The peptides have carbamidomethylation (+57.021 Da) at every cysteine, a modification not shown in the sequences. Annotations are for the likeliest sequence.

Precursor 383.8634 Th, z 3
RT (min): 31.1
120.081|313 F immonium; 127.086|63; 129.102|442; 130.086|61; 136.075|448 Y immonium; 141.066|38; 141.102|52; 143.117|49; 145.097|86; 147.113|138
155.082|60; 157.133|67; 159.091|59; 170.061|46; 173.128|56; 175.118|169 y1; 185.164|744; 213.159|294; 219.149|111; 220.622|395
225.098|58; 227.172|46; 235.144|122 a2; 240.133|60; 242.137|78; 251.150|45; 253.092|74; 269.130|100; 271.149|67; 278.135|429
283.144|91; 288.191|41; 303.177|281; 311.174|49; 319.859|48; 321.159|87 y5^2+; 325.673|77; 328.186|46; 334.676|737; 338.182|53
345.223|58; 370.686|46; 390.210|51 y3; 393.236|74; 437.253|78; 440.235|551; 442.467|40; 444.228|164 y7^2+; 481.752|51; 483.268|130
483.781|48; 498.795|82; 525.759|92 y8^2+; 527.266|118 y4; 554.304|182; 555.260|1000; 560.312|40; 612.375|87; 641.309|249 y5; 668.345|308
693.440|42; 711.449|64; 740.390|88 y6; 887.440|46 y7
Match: VYFVNHNTR (confidence 99%)
Monoisotopic mass: 1148.5727 Da | Error: -3.8 ppm | Explained intensity: 20% | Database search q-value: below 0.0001

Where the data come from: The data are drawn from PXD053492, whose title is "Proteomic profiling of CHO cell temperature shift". The biological source of the sample is Cricetulus griseus. Sample details: strain: CHO-K1 (monoclonal antibody producing); material: cells; medium: SFM-II; treatment: 37 °C (no shift). Peptides were produced with trypsin as the protease. Setup: Orbitrap Eclipse, HCD.